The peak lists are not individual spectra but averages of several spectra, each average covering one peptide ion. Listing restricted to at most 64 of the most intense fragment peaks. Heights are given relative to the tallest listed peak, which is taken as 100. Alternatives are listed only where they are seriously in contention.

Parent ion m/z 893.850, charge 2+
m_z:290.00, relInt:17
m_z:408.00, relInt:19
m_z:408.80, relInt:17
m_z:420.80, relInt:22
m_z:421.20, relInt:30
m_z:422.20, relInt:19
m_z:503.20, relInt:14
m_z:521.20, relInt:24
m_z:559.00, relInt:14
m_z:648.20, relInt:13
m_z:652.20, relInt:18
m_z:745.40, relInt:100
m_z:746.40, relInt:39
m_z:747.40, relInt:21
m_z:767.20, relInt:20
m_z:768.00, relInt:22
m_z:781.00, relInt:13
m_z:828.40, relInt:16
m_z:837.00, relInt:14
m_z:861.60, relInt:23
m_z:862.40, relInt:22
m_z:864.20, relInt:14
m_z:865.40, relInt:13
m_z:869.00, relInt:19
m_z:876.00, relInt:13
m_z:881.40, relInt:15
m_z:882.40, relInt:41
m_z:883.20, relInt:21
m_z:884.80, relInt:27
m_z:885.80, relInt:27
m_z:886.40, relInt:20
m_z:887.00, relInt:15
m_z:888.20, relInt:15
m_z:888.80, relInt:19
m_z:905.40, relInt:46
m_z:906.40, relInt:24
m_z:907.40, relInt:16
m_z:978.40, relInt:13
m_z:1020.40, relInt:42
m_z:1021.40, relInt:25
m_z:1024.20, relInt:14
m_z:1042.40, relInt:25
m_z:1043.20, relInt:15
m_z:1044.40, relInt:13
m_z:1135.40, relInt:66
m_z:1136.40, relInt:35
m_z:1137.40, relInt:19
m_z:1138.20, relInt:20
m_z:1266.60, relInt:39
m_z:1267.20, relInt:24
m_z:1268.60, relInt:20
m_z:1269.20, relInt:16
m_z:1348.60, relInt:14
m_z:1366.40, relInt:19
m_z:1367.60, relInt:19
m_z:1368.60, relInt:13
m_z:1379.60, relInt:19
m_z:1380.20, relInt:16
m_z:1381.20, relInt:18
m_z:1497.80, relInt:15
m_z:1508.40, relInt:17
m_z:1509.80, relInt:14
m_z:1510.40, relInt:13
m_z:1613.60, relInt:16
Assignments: 290.00 (y_2); 421.20 (y_3); 648.20 (y_5); 745.40 (y_6); 905.40 (y_7); 1020.40 (y_8); 1135.40 (y_9); 1266.60 (y_10); 1379.60 (y_11); 1508.40 (y_12); 828.40 (y_13^2); 408.00 (b_3); 521.20 (b_4); 652.20 (b_5); 767.20 (b_6); 882.40 (b_7); 1042.40 (b_8); 1366.40 (b_11); 503.20 (b_4-H2O); 864.20 (b_7-H2O); 1024.20 (b_8-H2O); 1348.60 (b_11-H2O); 884.80 (precursor-H2O^2); 746.40 (y_6 isotope); 906.40 (y_7 isotope); 1021.40 (y_8 isotope); 1136.40 (y_9 isotope); 1367.60 (b_11 isotope)
Peptide: MM[Oxidation]ELMDDC[Carbamidomethyl]PNLMDR
Certainty: 80%
Alternatives: M[Oxidation]MELMDDC[Carbamidomethyl]PNLMDR 20%
The site of the modification is ambiguous.

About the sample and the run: Species of origin: Danio rerio. Spectra were acquired by CID fragmentation. The fragment scans are low resolution (about ±0.5 m/z).